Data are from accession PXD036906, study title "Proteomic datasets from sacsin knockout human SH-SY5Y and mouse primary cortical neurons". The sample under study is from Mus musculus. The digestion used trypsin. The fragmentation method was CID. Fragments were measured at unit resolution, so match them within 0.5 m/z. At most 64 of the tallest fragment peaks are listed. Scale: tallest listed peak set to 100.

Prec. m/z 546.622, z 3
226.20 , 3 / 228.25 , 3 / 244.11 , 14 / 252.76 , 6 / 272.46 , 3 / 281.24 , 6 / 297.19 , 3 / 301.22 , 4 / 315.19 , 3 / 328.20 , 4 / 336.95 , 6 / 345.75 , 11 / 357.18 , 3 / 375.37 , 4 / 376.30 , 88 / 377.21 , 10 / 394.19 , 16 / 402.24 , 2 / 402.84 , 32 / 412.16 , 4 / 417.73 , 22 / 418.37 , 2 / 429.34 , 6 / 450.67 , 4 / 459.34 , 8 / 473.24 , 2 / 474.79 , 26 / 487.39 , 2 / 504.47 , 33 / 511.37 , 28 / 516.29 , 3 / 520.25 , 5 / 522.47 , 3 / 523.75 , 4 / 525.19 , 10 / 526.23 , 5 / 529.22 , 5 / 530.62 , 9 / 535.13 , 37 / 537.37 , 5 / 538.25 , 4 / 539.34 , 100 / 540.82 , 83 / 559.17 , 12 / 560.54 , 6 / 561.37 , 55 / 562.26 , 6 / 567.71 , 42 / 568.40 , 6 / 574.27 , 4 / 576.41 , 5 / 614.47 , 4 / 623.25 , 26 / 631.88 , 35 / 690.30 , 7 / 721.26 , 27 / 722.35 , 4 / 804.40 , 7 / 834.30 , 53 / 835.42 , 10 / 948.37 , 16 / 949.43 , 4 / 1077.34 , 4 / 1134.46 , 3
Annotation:
376.30 → y1+ +K(+229.16)
504.47 → y2+ +Q
561.37 → y3+ +G
690.30 → y4+ +E
345.75 → y4++
804.40 → y5+ +N
402.84 → y5++
574.27 → b3+ +(+229.16)-DND
721.26 → b4+ +F
834.30 → b5+ +I
417.73 → b5++
948.37 → b6+ +N
474.79 → b6++
539.34 → b7++ +E
1134.46 → b8+ +G
567.71 → b8++
631.88 → b9++ +Q
487.39 → y2-NH3+
394.19 → y5-NH3++ or y5-H2O++
559.17 → b8-H2O++ or b8-NH3++
623.25 → b9-H2O++ or b9-NH3++
540.82 → parent-H2O+++
377.21 → y1+ 13C
562.26 → y3+ 13C
722.35 → b4+ 13C
835.42 → b5+ 13C
949.43 → b6+ 13C
Peptide call: (+229.16)-DNDFINEGQK(+229.16)
Confidence in the match: toss-up, 50%
Competing matches: (+229.16)-DNDFLNEGQK(+229.16) - toss-up, 50%
Measured neutral mass: 1636.844 Da